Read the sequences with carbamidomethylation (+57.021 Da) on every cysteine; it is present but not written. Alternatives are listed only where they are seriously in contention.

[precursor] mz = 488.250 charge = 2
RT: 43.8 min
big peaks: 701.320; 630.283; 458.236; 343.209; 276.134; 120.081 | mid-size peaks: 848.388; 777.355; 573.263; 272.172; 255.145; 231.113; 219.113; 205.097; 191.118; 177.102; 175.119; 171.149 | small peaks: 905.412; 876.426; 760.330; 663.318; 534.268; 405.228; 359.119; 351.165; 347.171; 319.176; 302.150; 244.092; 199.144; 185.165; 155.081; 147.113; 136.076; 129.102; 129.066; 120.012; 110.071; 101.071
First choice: VVNEEMVR
P(correct): 90%
Molecular formula: C40H70N12O14S; Theoretical neutral mass: 974.4855 Da; Matched intensity: 9%; Backbone bonds with an ion: 6 of 7; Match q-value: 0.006; Source protein: small monomeric GTPase (DPMN_106531, A0A9D4K550)
Fragment annotation: 171.149 is a2, 175.119 is y1, 199.144 is b2, 405.228 is y3, 534.268 is y4, 663.318 is y5, 760.330 is y6-NH3, 777.355 is y6, 876.426 is y7

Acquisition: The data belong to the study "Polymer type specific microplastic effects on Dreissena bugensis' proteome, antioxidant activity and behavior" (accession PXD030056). The analysed material came from Dreissena rostriformis bugensis. Enzyme: trypsin. Data were collected on Q Exactive HF-X.